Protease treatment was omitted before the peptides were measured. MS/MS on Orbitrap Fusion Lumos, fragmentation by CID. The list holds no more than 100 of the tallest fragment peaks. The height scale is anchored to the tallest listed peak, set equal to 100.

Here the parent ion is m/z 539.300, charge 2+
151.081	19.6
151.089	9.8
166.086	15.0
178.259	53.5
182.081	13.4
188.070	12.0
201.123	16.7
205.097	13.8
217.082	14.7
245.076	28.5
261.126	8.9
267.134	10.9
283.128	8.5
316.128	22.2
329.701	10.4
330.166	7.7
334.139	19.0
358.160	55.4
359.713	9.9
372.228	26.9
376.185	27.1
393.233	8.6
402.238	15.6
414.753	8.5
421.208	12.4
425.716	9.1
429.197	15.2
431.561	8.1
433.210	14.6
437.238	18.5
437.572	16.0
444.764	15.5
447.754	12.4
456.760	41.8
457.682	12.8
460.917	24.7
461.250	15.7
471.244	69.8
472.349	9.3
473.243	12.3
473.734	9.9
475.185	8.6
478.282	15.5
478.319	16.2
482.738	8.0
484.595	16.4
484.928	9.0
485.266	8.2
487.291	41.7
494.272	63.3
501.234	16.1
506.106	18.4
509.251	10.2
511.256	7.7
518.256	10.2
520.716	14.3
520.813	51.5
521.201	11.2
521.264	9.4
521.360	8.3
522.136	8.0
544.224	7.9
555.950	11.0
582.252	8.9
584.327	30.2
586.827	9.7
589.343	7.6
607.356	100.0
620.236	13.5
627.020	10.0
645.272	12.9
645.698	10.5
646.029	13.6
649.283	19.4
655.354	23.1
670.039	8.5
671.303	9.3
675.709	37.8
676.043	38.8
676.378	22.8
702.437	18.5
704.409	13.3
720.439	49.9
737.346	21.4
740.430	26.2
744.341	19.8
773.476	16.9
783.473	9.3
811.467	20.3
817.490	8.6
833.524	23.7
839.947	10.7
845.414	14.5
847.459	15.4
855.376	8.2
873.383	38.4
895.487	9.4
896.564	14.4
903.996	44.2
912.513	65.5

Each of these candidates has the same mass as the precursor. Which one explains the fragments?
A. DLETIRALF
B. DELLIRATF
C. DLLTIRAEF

Option B. Match counts for b and y ions: 5 for A, 14 for B and 4 for C.

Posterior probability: 99%
Labelled peaks: 607.356 -> y5 | 471.244 -> b4 | 912.513 -> b8 | 494.272 -> y4 | 358.160 -> b3 | 720.439 -> y6 | 456.760 -> b8^2+ | 584.327 -> b5 | 245.076 -> b2 | 740.430 -> b6 | 833.524 -> y7 | 811.467 -> b7 | 166.086 -> y1 | 217.082 -> a2 | 447.754 -> b8-H2O^2+ | 267.134 -> y2 | 895.487 -> b8-NH3 | 783.473 -> a7 | 330.166 -> a3 | 589.343 -> y5-H2O